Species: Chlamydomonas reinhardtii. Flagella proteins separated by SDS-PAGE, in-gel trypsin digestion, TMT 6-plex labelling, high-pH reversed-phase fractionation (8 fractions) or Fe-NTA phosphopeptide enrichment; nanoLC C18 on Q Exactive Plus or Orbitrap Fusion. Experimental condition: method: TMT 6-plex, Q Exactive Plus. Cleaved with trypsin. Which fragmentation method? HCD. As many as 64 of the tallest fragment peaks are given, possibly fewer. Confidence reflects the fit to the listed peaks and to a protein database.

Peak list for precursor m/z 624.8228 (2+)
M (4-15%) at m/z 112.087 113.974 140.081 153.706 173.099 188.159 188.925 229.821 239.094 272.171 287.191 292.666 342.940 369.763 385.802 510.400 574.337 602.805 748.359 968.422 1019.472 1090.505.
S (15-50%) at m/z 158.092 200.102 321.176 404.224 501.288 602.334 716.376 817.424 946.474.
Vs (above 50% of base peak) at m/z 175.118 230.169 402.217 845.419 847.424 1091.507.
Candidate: (tmt)-GDVTGGETQR
Reliability: very strong, 99%
Modified residues: a TMT 6/10/11-plex tag on the N-terminus
Theoretical neutral mass: 1247.6309 Da
Error: +0.1 ppm
Intensity explained: 66%
Bonds covered: 8 of 9
Protein: EF-hand domain-containing protein (CHLRE_09g413950v5, A0A2K3DFU4)
Taxon: Chlamydomonas reinhardtii
Observed mass: 1247.631 Da
Labelled peaks: imm. R-NH3 = 112.087, y(1)-NH3 = 158.092, y(1) = 175.118, tag ion = 230.169, b(1) = 287.191, b(2) = 402.217, y(3) = 404.224, b(3) = 501.288, a(4) = 574.337, b(4) = 602.334, b(6) = 716.376, y(7) = 748.359, a(7) = 817.424, b(7) = 845.419, y(8) = 847.424, b(8) = 946.474